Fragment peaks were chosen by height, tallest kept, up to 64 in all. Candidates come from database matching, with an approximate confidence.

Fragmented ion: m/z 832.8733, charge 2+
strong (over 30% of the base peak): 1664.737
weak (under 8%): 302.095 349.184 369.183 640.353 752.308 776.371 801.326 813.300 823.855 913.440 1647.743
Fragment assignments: y3 +MAK (349.184), y6 +C[Carbamidomethyl]QD (752.308), b3 +RPD (369.183), b6 +GTI (640.353), b9 +ASD (913.440), precursor-H2O 2+ (823.855), precursor (1664.737)
ID: RPDGTIASDC[Carbamidomethyl]QDMAK [good]
Molecular formula: C65H109N21O26S2
Precursor error: +1.6 ppm
Bonds covered: 4 of 14
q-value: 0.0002
Organism: Mus musculus
Order taken from the database: R1-D3, G4-I6, A7-D9, C10-D12, M13-K15

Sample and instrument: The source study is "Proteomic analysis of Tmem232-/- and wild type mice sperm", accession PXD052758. Species sampled: Mus musculus. The sample: material: sperm from caudal epididymis; time: 8 weeks old; multiplexed genotypes: Tmem232 knockout and wild type. Proteins were proteolysed with trypsin. Measured on timsTOF Pro. Fragment peaks have been charge-reduced to 1+ wherever their charge could be determined.